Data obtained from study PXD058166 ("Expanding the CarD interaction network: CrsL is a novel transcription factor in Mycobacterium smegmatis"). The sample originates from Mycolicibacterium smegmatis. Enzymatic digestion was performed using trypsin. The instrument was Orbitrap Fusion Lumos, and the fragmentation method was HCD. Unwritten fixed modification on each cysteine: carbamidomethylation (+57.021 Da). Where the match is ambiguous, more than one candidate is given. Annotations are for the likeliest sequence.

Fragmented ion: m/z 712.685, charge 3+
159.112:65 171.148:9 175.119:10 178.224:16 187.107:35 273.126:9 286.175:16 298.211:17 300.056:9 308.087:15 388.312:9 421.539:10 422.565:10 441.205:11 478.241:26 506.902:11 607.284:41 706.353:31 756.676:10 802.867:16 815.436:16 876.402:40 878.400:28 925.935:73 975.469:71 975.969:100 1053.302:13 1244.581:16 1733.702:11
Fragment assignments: 159.112 = a2+; 175.119 = y1+; 187.107 = b2+; 286.175 = b3+; 298.211 = int VVV; 478.241 = y4+; 607.284 = y5+; 706.353 = y6+; 802.867 = y15++; 876.402 = y16++; 878.400 = y8+; 925.935 = y17++; 975.469 = y18++; 975.969 = y18++ isotope
Best match: SVVVFRTPDAADGDVEAMTR
Confidence: strong
Could also be: none found
PTMs: none; Chemical formula: C90H146N26O32S; Theoretical neutral mass: 2135.0317 Da; Share of listed intensity explained: 76%; Backbone bonds with an ion: 9 of 19; Protein: Channel-forming protein (MSMEI_3657, I7GC18); Neutral mass: 2135.033 Da